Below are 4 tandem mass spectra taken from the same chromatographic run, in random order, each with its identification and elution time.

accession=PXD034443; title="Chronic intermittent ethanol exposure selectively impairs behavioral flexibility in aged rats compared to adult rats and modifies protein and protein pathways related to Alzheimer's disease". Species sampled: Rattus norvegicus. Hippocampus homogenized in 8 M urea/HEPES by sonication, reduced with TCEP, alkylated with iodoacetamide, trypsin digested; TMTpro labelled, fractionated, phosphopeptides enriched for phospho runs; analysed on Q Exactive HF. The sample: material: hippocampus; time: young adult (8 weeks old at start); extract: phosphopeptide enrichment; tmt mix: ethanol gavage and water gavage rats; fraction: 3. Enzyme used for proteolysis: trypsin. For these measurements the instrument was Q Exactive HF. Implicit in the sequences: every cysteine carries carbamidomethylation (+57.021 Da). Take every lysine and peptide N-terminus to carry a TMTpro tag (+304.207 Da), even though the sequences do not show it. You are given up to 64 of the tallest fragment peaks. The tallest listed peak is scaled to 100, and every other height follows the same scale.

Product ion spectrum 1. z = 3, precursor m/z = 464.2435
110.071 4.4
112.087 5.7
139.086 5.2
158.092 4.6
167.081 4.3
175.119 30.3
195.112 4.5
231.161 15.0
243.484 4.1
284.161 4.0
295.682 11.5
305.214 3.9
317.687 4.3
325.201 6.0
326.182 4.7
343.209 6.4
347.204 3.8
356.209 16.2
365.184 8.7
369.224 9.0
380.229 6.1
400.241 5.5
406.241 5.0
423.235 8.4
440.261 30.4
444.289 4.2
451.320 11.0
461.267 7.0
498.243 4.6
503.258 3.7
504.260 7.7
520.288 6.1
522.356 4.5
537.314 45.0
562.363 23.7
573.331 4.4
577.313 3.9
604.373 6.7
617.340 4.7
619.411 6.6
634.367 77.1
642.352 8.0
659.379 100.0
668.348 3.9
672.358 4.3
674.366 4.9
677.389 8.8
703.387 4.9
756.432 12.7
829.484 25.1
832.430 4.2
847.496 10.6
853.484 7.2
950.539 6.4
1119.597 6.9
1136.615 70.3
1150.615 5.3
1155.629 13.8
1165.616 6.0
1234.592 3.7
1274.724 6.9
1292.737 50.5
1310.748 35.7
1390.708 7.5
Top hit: RES[Phospho]PPPPAR
Estimated confidence: 99%
Explained peaks:
110.071 4.4 ?
112.087 5.7 immonium R-NH3
139.086 5.2 ?
158.092 4.6 y1-NH3
167.081 4.3 ?
175.119 30.3 y1
195.112 4.5 PP internal
231.161 15.0 b1²⁺
243.484 4.1 ?
284.161 4.0 ?
295.682 11.5 b2²⁺
305.214 3.9 intact tag
317.687 4.3 y6²⁺
325.201 6.0 ?
326.182 4.7 y3-NH3
343.209 6.4 y3
347.204 3.8 ?
356.209 16.2 ?
365.184 8.7 ?
369.224 9.0 ?
380.229 6.1 ?
400.241 5.5 ?
406.241 5.0 ?
423.235 8.4 y4-NH3
440.261 30.4 y4
444.289 4.2 ?
451.320 11.0 ?
461.267 7.0 ?
498.243 4.6 ?
503.258 3.7 ?
504.260 7.7 ?
520.288 6.1 y5-NH3
522.356 4.5 ?
537.314 45.0 y5
562.363 23.7 a2
573.331 4.4 b2-NH3
577.313 3.9 ?
604.373 6.7 ?
617.340 4.7 y6-NH3
619.411 6.6 ?
634.367 77.1 y6
642.352 8.0 ?
659.379 100.0 b3-H3PO4
668.348 3.9 ?
672.358 4.3 ?
674.366 4.9 ?
677.389 8.8 ?
703.387 4.9 y7-H3PO4
756.432 12.7 b4-H3PO4
829.484 25.1 ?
832.430 4.2 y8-H3PO4
847.496 10.6 ?
853.484 7.2 b5-H3PO4
950.539 6.4 b6-H3PO4
1119.597 6.9 ?
1136.615 70.3 ?
1150.615 5.3 ?
1155.629 13.8 ?
1165.616 6.0 ?
1234.592 3.7 ?
1274.724 6.9 ?
1292.737 50.5 ?
1310.748 35.7 ?
1390.708 7.5 parent
Recorded at 23.4 min

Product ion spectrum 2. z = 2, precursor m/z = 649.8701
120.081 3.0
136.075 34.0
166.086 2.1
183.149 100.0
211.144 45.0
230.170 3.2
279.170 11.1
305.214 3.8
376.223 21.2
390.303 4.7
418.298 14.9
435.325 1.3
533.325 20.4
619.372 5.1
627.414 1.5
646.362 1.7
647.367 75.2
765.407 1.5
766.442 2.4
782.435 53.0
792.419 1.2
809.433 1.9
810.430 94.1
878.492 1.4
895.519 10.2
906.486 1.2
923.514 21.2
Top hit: IDNYIPIF
Estimated confidence: 99%
Explained peaks:
120.081 3.0 immonium F
136.075 34.0 immonium Y
166.086 2.1 y1
183.149 100.0 IP-CO internal
211.144 45.0 IP internal
230.170 3.2 ?
279.170 11.1 y2
305.214 3.8 intact tag
376.223 21.2 y3
390.303 4.7 a1
418.298 14.9 b1
435.325 1.3 ?
533.325 20.4 b2
619.372 5.1 a3
627.414 1.5 ?
646.362 1.7 ?
647.367 75.2 b3
765.407 1.5 ?
766.442 2.4 ?
782.435 53.0 a4
792.419 1.2 b4-H2O
809.433 1.9 ?
810.430 94.1 b4
878.492 1.4 ?
895.519 10.2 a5
906.486 1.2 b5-NH3
923.514 21.2 b5
Recorded at 116.4 min

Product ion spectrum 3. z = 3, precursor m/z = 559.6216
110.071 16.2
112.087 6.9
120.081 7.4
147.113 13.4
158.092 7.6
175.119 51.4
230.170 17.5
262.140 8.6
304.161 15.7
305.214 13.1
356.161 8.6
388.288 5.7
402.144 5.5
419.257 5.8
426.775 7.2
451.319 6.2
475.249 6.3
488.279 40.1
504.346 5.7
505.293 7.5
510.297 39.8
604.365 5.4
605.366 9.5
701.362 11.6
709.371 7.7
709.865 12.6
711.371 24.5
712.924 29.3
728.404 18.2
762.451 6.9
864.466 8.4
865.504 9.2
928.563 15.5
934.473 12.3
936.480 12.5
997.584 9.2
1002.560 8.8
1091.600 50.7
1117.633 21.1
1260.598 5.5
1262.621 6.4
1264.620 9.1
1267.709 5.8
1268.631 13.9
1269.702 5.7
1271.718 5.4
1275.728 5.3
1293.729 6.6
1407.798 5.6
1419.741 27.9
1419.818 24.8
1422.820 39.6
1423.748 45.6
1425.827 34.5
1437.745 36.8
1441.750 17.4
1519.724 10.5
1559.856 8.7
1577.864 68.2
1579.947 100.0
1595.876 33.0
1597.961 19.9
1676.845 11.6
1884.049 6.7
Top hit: NS[Phospho]PEKEER
Estimated confidence: 99%
Explained peaks:
110.071 16.2 ?
112.087 6.9 immonium R-NH3
120.081 7.4 ?
147.113 13.4 ?
158.092 7.6 y1-NH3
175.119 51.4 y1
230.170 17.5 ?
262.140 8.6 ?
304.161 15.7 y2
305.214 13.1 intact tag
356.161 8.6 ?
388.288 5.7 ?
402.144 5.5 ?
419.257 5.8 b1
426.775 7.2 ?
451.319 6.2 ?
475.249 6.3 ?
488.279 40.1 b2-H3PO4
504.346 5.7 ?
505.293 7.5 ?
510.297 39.8 ?
604.365 5.4 ?
605.366 9.5 ?
701.362 11.6 ?
709.371 7.7 ?
709.865 12.6 ?
711.371 24.5 ?
712.924 29.3 ?
728.404 18.2 ?
762.451 6.9 ?
864.466 8.4 ?
865.504 9.2 y4
928.563 15.5 ?
934.473 12.3 ?
936.480 12.5 ?
997.584 9.2 ?
1002.560 8.8 ?
1091.600 50.7 y6
1117.633 21.1 ?
1260.598 5.5 ?
1262.621 6.4 ?
1264.620 9.1 ?
1267.709 5.8 ?
1268.631 13.9 ?
1269.702 5.7 ?
1271.718 5.4 ?
1275.728 5.3 b6-H3PO4
1293.729 6.6 ?
1407.798 5.6 ?
1419.741 27.9 ?
1419.818 24.8 ?
1422.820 39.6 ?
1423.748 45.6 ?
1425.827 34.5 ?
1437.745 36.8 ?
1441.750 17.4 ?
1519.724 10.5 ?
1559.856 8.7 ?
1577.864 68.2 ?
1579.947 100.0 ?
1595.876 33.0 ?
1597.961 19.9 ?
1676.845 11.6 parent
1884.049 6.7 ?
Recorded at 27.0 min

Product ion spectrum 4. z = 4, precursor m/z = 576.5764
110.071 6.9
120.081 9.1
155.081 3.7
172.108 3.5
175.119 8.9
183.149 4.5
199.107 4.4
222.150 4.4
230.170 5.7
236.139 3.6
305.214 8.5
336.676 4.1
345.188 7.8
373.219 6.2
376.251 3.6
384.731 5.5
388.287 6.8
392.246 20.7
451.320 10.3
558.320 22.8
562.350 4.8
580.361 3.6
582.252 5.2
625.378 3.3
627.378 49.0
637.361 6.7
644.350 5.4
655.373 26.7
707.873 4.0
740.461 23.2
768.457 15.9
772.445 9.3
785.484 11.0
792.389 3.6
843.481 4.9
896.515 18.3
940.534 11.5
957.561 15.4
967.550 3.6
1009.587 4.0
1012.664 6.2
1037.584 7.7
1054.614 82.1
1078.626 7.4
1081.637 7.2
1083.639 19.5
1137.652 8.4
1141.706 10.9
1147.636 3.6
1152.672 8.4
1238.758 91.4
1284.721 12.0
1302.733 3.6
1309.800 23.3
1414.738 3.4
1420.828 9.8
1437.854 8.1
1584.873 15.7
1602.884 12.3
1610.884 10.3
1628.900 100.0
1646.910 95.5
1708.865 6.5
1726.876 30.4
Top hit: SPS[Phospho]PLQAPEKEK
Estimated confidence: 99%
Explained peaks:
110.071 6.9 ?
120.081 9.1 ?
155.081 3.7 ?
172.108 3.5 ?
175.119 8.9 ?
183.149 4.5 ?
199.107 4.4 ?
222.150 4.4 ?
230.170 5.7 ?
236.139 3.6 ?
305.214 8.5 intact tag
336.676 4.1 ?
345.188 7.8 ?
373.219 6.2 ?
376.251 3.6 ?
384.731 5.5 ?
388.287 6.8 ?
392.246 20.7 b1
451.320 10.3 y1
558.320 22.8 b3-H3PO4
562.350 4.8 y2-H2O
580.361 3.6 y2
582.252 5.2 ?
625.378 3.3 ?
627.378 49.0 ?
637.361 6.7 ?
644.350 5.4 ?
655.373 26.7 b4-H3PO4
707.873 4.0 ?
740.461 23.2 ?
768.457 15.9 b5-H3PO4
772.445 9.3 ?
785.484 11.0 ?
792.389 3.6 ?
843.481 4.9 ?
896.515 18.3 b6-H3PO4
940.534 11.5 ?
957.561 15.4 ?
967.550 3.6 b7-H3PO4
1009.587 4.0 ?
1012.664 6.2 y3
1037.584 7.7 ?
1054.614 82.1 ?
1078.626 7.4 ?
1081.637 7.2 ?
1083.639 19.5 ?
1137.652 8.4 ?
1141.706 10.9 y4
1147.636 3.6 ?
1152.672 8.4 ?
1238.758 91.4 y5
1284.721 12.0 ?
1302.733 3.6 ?
1309.800 23.3 y6
1414.738 3.4 ?
1420.828 9.8 y7-NH3
1437.854 8.1 y7
1584.873 15.7 ?
1602.884 12.3 ?
1610.884 10.3 ?
1628.900 100.0 ?
1646.910 95.5 ?
1708.865 6.5 ?
1726.876 30.4 ?
Recorded at 66.9 min